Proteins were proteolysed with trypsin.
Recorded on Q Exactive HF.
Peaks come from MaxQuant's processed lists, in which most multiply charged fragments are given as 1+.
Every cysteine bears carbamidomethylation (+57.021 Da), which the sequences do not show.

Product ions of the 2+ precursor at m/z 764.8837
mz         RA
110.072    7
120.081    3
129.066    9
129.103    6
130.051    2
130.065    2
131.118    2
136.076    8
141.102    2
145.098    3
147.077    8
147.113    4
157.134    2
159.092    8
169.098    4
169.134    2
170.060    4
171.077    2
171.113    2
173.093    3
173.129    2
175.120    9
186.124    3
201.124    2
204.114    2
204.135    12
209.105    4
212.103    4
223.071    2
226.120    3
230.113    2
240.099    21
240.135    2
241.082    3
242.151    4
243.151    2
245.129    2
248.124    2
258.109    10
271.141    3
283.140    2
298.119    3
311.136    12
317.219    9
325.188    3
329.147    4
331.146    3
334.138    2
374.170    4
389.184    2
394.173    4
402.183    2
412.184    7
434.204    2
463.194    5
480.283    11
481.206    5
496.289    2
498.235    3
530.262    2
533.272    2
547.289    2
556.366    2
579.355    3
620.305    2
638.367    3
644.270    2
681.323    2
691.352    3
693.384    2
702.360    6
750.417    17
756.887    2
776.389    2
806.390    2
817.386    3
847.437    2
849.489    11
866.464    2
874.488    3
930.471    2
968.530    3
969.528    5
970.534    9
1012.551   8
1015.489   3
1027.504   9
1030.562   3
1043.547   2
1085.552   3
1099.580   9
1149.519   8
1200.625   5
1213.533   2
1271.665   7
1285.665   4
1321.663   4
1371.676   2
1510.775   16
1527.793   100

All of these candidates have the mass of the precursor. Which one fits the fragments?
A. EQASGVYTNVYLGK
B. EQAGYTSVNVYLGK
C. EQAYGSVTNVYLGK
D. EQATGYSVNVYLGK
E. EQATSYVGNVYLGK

EQATSYVGNVYLGK, candidate E.

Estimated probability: 99%
Assigned peaks:
240.099	b2-H2O
750.417	y7
204.135	y2
311.136	b3-H2O
480.283	y4
849.489	y8
258.109	b2
1099.580	y10
317.219	y3
1012.551	y9
136.076	Imm-Y
1271.665	y12
412.184	b4-H2O
129.103	y1-H2O
1200.625	y11
147.113	y1
329.147	b3
271.141	internal VGN
579.355	y5
241.082	b2-NH3
186.124	y2-H2O
434.204	internal YVGN
230.113	a2